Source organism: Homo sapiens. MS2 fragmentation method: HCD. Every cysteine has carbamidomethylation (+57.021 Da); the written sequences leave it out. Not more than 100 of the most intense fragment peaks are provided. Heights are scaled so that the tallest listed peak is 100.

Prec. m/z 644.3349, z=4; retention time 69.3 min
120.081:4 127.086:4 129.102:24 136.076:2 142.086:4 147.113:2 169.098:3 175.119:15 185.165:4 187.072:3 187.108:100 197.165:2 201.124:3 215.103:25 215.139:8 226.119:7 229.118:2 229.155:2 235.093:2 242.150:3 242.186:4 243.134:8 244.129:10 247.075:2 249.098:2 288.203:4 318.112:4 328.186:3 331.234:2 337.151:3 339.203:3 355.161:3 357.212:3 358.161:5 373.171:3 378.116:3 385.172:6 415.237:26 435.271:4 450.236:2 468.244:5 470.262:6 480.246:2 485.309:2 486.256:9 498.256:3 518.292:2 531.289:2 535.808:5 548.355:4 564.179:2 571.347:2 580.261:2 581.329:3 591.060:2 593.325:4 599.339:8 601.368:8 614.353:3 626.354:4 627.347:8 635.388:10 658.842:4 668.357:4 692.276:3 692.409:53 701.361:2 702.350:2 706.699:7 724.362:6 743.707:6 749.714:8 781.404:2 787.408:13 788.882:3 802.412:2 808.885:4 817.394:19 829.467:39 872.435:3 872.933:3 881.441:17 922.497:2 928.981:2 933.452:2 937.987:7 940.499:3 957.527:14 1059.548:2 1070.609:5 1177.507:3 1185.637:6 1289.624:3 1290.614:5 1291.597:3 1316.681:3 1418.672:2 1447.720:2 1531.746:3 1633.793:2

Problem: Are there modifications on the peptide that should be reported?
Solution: The answer is no.

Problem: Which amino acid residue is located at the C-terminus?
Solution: R = arginine.

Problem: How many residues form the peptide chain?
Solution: It has 22 residues.

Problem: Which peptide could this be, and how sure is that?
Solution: DVIEDKLKGEMMDLQHGSLFLR (confidence 99%)

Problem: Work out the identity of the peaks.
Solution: {"187.108": "a2", "692.409": "y6", "829.467": "y7", "415.237": "y7++", "215.103": "b2", "817.394": "y14++", "881.441": "y15++", "175.119": "y1", "957.527": "y8", "787.408": "y20+++", "244.129": "int. DK", "635.388": "y5", "486.256": "int. IEDK", "749.714": "y19+++", "243.134": "int. IE", "215.139": "int. IE-CO", "937.987": "y16++", "706.699": "y18+++", "1185.637": "y10", "724.362": "y12++", "470.262": "y8-H2O++", "535.808": "y9++", "358.161": "int. IED", "1070.609": "y9", "288.203": "y2", "668.357": "y17+++", "658.842": "y11++", "548.355": "y4", "435.271": "y3", "120.081": "immonium F", "808.885": "y14-NH3++", "593.325": "y10++", "242.186": "int. KL", "318.112": "int. GEM", "872.933": "y15-NH3++", "355.161": "int. EDK-H2O", "1316.681": "y11", "940.499": "y8-NH3", "373.171": "int. EDK", "187.072": "int. GE", "378.116": "int. MMD", "201.124": "int. SL", "357.212": "int. DKL", "872.435": "y15-H2O++", "328.186": "b3", "242.150": "int. LQ", "788.882": "y13++", "247.075": "int. MD", "1633.793": "y14", "485.309": "int. DKLK", "1447.720": "y12", "928.981": "y16-H2O++", "229.118": "int. DL", "1059.548": "y18++"}

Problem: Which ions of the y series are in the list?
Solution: y1, y2, y3, y4, y5, y6, y7, y8, y9, y10, y11, y12, y13, y14, y15, y16, y17, y18, y19 and y20.

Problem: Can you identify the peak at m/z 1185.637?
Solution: m/z 1185.637: y10, the last 10 residues (DLQHGSLFLR), charge 1+.

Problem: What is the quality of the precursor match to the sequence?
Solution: m/z calculated: 644.3318. Resulting error: +4.8 ppm.